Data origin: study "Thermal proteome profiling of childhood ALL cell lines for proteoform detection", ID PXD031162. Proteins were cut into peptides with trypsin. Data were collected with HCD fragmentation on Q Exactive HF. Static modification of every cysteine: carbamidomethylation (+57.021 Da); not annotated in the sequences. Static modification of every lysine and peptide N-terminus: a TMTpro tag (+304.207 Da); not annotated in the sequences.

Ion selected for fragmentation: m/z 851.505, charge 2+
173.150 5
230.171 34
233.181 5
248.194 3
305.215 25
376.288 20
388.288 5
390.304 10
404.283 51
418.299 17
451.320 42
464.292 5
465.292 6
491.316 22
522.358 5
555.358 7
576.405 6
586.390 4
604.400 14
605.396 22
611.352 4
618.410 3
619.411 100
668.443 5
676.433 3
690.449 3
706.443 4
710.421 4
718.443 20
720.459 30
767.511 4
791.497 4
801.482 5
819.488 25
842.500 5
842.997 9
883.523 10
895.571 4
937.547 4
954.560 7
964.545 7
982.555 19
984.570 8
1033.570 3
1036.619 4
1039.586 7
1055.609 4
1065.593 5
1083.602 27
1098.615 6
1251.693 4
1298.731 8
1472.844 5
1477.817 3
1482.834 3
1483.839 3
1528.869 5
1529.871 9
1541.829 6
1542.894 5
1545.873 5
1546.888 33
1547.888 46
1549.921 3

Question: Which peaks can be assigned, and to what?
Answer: intact tag = 305.215; a1 = 376.288; b1 = 404.283; y1 = 451.320; b2 = 491.316; y2 = 522.358; a3 = 576.405; b3-H2O = 586.390; b3 = 604.400; y3 = 619.411; a4 = 690.449; b4 = 718.443; y4 = 720.459; a5 = 791.497; b5-H2O = 801.482; b5 = 819.488; prec-H2O++ = 842.500; prec-NH3++ = 842.997; y5 = 883.523; a6 = 954.560; b6-H2O = 964.545; b6 = 982.555; y6 = 984.570; a7 = 1055.609; b7-H2O = 1065.593; b7 = 1083.602; y7 = 1098.615; b9 = 1251.693; y9 = 1298.731

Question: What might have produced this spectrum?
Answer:
1. VSLNTYTPAK [99%]